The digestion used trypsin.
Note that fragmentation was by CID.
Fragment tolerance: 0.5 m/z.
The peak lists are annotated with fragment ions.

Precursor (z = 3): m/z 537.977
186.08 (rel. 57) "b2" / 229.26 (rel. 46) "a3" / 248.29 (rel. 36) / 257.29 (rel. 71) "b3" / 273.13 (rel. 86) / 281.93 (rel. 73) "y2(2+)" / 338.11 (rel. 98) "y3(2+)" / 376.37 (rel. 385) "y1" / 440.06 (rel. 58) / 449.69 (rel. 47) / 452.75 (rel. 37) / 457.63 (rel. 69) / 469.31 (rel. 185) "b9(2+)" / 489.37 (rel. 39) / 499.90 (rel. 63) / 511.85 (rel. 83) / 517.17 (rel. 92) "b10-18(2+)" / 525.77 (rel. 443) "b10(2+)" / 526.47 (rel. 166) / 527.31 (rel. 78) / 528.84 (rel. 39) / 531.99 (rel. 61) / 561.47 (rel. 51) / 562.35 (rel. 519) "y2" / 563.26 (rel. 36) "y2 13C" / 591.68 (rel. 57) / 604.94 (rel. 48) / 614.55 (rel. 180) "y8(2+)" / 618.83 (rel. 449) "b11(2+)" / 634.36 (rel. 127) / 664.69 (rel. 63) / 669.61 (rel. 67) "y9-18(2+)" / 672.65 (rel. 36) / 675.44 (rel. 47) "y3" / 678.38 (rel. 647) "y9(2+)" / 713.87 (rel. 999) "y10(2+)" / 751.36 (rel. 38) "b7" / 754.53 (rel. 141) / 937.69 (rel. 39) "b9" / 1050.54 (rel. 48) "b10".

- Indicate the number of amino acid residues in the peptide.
  Its length is 12 residues.

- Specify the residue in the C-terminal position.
  K (lysine).

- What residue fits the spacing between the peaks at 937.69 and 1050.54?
  Delta = 112.85; match: leucine or isoleucine (L/I) (residue mass 113.08).

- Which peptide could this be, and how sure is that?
  NAAQRPLGELWK[TMT6plex]
ID confidence: 99%

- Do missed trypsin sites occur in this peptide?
  None present.